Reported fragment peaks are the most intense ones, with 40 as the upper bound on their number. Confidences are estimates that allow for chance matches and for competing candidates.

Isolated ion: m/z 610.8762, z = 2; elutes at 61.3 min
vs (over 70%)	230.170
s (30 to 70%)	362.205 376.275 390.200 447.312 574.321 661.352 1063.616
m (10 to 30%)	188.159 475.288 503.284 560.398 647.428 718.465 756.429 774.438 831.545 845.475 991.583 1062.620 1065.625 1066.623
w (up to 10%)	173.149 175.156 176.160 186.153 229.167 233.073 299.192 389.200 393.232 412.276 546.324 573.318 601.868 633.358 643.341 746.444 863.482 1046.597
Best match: [TMT6plex]-C[Carbamidomethyl]LASIAK[TMT6plex]
Certainty: confident
Formula: C48[13C]8H99N11[15N]2O14S | Theoretical neutral mass: 1219.7364 Da | Error: +1.2 ppm | Explained intensity: 74% | Bonds covered: 6 of 6 | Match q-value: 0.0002 | Organism: Bos taurus
Identified fragments: y1 at 376.275, y2 at 447.312, y3 at 560.398, y4 at 647.428, y5 at 718.465, y6 at 831.545, b1 at 390.200, b2 at 503.284, b3 at 574.321, b4 at 661.352, b5 at 774.438, b6 at 845.475, b4-H2O at 643.341, b5-H2O at 756.429, a1 at 362.205, a2 at 475.288, a3 at 546.324, a4 at 633.358, a5 at 746.444, precursor-H2O^2 at 601.868, whole tag at 230.170

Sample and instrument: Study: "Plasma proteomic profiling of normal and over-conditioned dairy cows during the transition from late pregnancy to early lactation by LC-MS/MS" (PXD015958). The biological material was derived from Bos taurus. The sample: strain: Holstein; material: blood plasma. Proteins were subjected to digestion with trypsin. The spectra were recorded on Q Exactive Plus.